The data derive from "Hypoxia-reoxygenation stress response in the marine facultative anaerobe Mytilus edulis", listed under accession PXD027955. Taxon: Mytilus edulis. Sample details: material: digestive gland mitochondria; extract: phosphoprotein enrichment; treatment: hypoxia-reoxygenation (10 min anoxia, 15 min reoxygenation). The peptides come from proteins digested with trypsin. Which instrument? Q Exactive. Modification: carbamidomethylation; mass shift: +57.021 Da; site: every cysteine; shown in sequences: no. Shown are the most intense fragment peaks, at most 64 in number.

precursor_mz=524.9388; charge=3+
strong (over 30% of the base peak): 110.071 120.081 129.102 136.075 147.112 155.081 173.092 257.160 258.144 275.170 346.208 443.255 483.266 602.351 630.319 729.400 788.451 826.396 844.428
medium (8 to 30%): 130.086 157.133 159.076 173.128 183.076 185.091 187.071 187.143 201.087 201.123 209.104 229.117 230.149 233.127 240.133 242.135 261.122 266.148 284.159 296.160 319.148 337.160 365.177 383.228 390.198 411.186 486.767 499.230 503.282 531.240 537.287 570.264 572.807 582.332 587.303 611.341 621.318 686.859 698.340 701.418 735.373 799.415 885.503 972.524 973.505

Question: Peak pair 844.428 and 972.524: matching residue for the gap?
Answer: The gap amounts to 128.096; the matching residue is lysine (K) at residue mass 128.095.

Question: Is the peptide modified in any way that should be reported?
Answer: No modifications to list.

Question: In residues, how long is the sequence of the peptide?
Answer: Length: 14 residues.

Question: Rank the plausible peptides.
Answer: {"EALDATKDFVHAQK": "99%"}

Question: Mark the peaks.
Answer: {"y1+ +K": 147.112, "y2+ +Q": 275.170, "y3+ +A": 346.208, "y4+ +H": 483.266, "y4++": 242.135, "y5+ +V": 582.332, "y6+ +F": 729.400, "y7+ +D": 844.428, "y8+ +K": 972.524, "y8++": 486.767, "y9++ +T": 537.287, "y10++ +A": 572.807, "y11++ +D": 630.319, "y12++ +L": 686.859, "b2+ +EA": 201.087, "y1-H2O+": 129.102, "y1-NH3+": 130.086, "y2-H2O+": 257.160, "y2-NH3+": 258.144, "y11-H2O++": 621.318, "b2-H2O+": 183.076, "b3-H2O+": 296.160, "b4-H2O+": 411.186, "b8-H2O+": 826.396, "a2+": 173.092, "int. DA-CO": 159.076, "int. DA": 187.071, "int. LD-CO": 201.123, "int. HA": 209.104, "int. LD": 229.117, "int. TK": 230.149, "int. HAQ": 337.160, "int. DFVH": 499.230, "H immonium": 110.071, "F immonium": 120.081}
Looks chimeric with: YPSVVIDQK (2+), giving b2+ 261.122, y3+ 390.198, y4+ 503.282, y5+ 602.351, y6+ 701.418, y7+ 788.451, y8+ 885.503